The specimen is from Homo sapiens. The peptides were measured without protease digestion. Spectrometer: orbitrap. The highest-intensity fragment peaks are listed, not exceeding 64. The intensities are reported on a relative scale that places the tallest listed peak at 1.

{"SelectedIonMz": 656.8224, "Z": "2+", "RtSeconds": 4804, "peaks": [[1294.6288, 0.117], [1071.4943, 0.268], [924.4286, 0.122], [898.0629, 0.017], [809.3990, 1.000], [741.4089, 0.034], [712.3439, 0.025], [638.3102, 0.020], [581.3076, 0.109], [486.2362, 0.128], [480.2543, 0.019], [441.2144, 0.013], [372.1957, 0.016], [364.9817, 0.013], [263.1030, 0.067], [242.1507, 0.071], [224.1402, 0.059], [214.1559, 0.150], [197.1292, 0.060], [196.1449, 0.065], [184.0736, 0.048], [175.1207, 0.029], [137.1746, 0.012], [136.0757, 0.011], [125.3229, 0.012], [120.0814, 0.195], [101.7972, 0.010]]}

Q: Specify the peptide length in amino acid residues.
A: Number of residues: 11.

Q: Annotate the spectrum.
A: 175.1207: y1 +R, 480.2543: y4 +GTF, 581.3076: y5 +T, 712.3439: y6 +M, 809.3990: y7 +P, 924.4286: y8 +D, 1071.4943: y9 +F, 242.1507: b2 +QL, 224.1402: b2-H2O, 372.1957: b3-NH3, 486.2362: b4-H2O, 214.1559: a2, 263.1030: internal-FD, 120.0814: imm. F

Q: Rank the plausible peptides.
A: QLFDPMTGTFR
Conf.: 99%
Competing matches: none

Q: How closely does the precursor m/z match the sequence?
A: That is an error of +1.6 ppm, since the calculated m/z is 656.8214.

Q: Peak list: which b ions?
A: b2.

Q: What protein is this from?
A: General transcription factor IIE subunit 1 (GTF2E1, P29083), residues 143 to 153.